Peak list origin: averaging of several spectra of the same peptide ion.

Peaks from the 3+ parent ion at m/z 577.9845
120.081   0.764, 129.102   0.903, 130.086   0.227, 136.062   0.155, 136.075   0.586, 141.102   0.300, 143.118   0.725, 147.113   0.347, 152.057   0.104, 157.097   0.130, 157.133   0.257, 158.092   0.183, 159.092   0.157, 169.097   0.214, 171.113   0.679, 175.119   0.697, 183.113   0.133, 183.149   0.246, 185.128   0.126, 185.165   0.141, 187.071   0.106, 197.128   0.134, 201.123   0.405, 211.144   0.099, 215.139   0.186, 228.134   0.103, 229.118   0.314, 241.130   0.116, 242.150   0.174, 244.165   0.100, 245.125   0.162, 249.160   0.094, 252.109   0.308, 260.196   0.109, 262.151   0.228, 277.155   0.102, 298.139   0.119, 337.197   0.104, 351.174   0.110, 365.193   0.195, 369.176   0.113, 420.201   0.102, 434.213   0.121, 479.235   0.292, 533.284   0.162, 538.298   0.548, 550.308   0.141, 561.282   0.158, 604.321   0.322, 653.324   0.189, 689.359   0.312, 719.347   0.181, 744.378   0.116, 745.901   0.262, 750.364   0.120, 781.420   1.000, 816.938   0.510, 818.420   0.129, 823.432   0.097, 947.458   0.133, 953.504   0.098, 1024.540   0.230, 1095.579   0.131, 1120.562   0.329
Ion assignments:
ion	m/z
immonium Y	136.08
internal PA-CO	141.10
a2	143.12
internal AI-CO	157.13
y1-NH3	158.09
internal PA	169.10
b2	171.11
y1	175.12
internal IS-H2O	183.11
internal AI	185.13
internal IT-H2O	197.13
internal IS	201.12
internal IT	215.14
b3	242.15
y2-NH3	245.13
internal YI-CO	249.16
y2	262.15
internal YI	277.16
internal PAE	298.14
internal PAEA	369.18
y4	538.30
y5	653.32
y12²⁺	689.36
y13²⁺	745.90
y14²⁺	781.42
y15²⁺	816.94
y7	823.43
y10	1120.56
Best match: VAAITRPAEAVDYISR - 99%
Mods: none
Chemical formula: C76H126N22O24
Cleavages seen: 10 of 15

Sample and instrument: Organism: Escherichia coli. Tandem mass spectra were obtained by HCD.